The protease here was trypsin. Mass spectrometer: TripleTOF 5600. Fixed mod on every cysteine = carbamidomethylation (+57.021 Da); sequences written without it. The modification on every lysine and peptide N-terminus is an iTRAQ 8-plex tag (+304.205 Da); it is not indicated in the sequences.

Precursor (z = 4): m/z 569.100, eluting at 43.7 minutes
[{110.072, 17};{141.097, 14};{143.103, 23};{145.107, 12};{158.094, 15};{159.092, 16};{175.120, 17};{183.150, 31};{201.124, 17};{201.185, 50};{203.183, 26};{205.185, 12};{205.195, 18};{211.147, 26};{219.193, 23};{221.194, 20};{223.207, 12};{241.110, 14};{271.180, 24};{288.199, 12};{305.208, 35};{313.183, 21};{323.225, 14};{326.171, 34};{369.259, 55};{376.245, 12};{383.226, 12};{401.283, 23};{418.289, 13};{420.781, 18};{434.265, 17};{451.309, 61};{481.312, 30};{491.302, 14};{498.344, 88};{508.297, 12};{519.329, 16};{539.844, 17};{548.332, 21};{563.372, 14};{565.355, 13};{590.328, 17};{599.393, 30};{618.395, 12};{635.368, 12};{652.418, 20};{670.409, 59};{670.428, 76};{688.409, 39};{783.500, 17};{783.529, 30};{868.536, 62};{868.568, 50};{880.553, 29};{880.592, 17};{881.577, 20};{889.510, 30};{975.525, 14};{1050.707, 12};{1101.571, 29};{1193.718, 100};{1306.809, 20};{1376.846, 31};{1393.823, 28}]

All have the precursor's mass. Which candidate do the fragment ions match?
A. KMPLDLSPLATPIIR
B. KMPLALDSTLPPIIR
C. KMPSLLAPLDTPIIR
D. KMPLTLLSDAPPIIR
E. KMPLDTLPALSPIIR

(A)
Ion types: b and y; matched: 14 for A, 7 for B, 7 for C, 7 for D and 8 for E.

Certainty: very strong, 99%
Ion assignments: 158.094 -> y1-17; 175.120 -> y1; 201.124 -> int(LS); 271.180 -> y2-17; 288.199 -> y2; 326.171 -> int(PLD); 369.259 -> b1^2+; 383.226 -> int(PLAT); 401.283 -> y3; 481.312 -> y4-17; 498.344 -> y4; 539.844 -> b4^2+; 599.393 -> y5; 652.418 -> y6-18; 670.428 -> y6; 688.409 -> b7-18^2+; 783.500 -> y7; 868.568 -> b2; 880.553 -> y8; 1193.718 -> b5; 1306.809 -> b6; 1393.823 -> b7